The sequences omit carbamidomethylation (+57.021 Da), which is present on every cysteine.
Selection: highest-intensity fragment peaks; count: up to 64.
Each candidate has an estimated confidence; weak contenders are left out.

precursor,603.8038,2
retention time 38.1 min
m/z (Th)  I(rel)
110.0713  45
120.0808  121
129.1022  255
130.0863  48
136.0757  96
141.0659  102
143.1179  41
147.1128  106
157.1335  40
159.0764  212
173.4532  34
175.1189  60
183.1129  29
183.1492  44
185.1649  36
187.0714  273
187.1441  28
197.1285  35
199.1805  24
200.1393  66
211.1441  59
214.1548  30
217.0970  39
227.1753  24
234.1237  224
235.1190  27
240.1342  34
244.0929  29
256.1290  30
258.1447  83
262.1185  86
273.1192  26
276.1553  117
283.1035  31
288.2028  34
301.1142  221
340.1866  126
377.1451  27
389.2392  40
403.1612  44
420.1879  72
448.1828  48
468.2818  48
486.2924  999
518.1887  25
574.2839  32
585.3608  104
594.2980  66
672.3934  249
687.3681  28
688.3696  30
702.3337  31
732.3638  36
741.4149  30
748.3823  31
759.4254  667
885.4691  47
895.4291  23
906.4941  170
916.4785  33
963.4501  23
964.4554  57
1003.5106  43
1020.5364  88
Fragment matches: 120.0808: imm. F, 129.1022: y1-H2O+, 130.0863: y1-NH3+, 147.1128: y1+, 159.0764: a2+, 183.1492: int(PL-CO), 187.0714: b2+, 197.1285: int(VP), 211.1441: int(PL), 234.1237: int(NF-CO), 244.0929: int(EN), 258.1447: y2-H2O+, 262.1185: int(NF), 273.1192: a3+, 276.1553: y2+, 283.1035: b3-H2O+, 301.1142: b3+, 340.1866: int(PLE), 389.2392: y3+, 420.1879: a4+, 448.1828: b4+, 468.2818: y4-H2O+, 486.2924: y4+, 518.1887: b5-NH3+, 585.3608: y5+, 672.3934: y6+, 741.4149: y7-H2O+, 759.4254: y7+, 906.4941: y8+, 1003.5106: y9-NH3+, 1020.5364: y9+
Likeliest peptide: GENFSSVPLEK
Confidence: 99%
Theoretical neutral mass: 1205.5928 Da
Precursor error: +0.2 ppm
Matched intensity: 78%
Backbone bonds with an ion: 9 of 10
From protein: DNA polymerase I (polA, A0AA86ALH8)
Species: Sulfurospirillum multivorans
Neutral mass: 1205.593 Da

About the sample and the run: Species in the dataset: Sulfurospirillum multivorans and Sulfurospirillum cavolei NBRC 109482. Sample details: material: cells; extract: crude extract, short SDS gel cleanup. The peptides result from digestion with trypsin. The mass spectrometer used was Orbitrap Fusion, with HCD as the fragmentation method.